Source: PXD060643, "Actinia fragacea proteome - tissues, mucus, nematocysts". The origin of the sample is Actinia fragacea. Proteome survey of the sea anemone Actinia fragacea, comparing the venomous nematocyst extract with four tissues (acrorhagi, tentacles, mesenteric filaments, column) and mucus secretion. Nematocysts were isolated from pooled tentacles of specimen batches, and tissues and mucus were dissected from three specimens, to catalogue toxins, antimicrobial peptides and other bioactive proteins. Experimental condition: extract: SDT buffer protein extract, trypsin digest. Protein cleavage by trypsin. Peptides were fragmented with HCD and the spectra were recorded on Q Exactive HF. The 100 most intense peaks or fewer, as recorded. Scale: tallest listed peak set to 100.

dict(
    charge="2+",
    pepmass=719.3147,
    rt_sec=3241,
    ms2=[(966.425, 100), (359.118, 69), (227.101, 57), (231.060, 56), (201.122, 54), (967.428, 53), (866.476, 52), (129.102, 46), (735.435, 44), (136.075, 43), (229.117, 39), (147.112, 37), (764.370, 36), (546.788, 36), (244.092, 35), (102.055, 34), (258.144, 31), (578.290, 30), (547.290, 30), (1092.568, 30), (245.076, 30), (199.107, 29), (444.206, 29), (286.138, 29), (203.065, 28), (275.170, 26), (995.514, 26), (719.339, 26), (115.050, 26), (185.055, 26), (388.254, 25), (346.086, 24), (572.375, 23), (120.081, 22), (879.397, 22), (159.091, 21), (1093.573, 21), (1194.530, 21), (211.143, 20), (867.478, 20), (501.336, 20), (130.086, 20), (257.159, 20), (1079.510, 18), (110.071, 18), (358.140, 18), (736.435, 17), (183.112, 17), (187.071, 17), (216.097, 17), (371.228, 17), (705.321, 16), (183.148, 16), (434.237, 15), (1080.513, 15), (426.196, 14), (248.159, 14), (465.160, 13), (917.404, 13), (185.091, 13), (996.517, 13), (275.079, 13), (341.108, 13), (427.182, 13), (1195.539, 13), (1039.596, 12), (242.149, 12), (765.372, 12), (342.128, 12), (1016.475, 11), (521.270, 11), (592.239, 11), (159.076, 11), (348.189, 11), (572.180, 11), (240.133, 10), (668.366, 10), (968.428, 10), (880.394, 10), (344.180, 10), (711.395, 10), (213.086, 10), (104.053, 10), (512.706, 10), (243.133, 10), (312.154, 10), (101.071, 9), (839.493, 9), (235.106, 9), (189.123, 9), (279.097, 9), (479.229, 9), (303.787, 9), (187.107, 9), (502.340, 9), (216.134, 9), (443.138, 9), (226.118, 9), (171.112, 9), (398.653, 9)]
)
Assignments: Imm-E = 102.06, b2 = 115.05, y1-H2O = 129.10, y1-NH3 = 130.09, y1 = 147.11, Imm-W = 159.09, a3 = 216.10, b3 = 244.09, y2 = 248.16, b4-H2O = 341.11, b4 = 359.12, y3 = 434.24, y4 = 521.27, y5 = 578.29, y6 = 764.37, y6 isotope = 765.37, y7 = 879.40, y7 isotope = 880.39, y8 = 966.43, y8 isotope = 967.43, y8 2nd isotope = 968.43, y9 = 1079.51, y9 isotope = 1080.51, y10 = 1194.53, y10 isotope = 1195.54
Suggested sequence: GGEDISDWGSWTK, probability 0.99
Precursor error: -4.2 ppm | Bonds covered: 11 of 12 | Protein: UPF0577 protein KIAA1324-like (LOC116295656, A0A6P8HVN7) | Location: 93-105 | Measured neutral mass: 1436.615 Da | Residues the ladder does not order: none